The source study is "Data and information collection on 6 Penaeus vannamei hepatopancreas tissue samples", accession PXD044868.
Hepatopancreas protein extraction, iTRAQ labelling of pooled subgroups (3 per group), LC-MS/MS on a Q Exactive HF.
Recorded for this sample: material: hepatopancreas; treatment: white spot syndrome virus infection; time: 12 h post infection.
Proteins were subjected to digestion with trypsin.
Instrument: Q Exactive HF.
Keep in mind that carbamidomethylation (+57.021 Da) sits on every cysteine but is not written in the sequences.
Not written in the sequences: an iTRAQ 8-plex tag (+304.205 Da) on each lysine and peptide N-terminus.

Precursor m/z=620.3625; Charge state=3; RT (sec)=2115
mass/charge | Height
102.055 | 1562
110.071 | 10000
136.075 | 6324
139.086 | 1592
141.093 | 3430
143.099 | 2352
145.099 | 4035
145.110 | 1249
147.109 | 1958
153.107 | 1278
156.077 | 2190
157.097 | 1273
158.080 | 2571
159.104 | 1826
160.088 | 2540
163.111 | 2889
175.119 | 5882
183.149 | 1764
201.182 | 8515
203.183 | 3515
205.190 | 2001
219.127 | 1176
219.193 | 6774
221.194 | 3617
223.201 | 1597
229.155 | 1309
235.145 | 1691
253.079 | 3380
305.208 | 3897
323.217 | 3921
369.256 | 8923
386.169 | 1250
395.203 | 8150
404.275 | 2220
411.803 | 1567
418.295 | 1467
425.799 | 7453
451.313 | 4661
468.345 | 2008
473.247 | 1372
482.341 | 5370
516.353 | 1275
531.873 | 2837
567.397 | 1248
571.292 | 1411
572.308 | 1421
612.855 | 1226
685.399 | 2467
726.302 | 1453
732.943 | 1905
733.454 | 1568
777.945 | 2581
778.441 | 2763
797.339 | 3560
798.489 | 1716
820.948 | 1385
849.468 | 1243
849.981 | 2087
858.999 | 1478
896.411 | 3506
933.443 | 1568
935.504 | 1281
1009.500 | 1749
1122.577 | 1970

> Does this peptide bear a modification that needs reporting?
None to report.

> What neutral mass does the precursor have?
Take the m/z, subtract 1.00728, multiply what remains by 3, and you get 1858.066 Da.

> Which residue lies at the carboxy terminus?
The residue is arginine (R).

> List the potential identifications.
KLLVASEDYGR
Chance of being right: 0.99

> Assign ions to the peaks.
y1 at 175.119, y3 at 395.203, y6 at 726.302, y7 at 797.339, y8 at 896.411, y9 at 1009.500, y10 at 1122.577, b1++ at 369.256, b2++ at 425.799, b3++ at 482.341, b4++ at 531.873, b5++ at 567.397, b8++ at 732.943, E immonium at 102.055, Y immonium at 136.075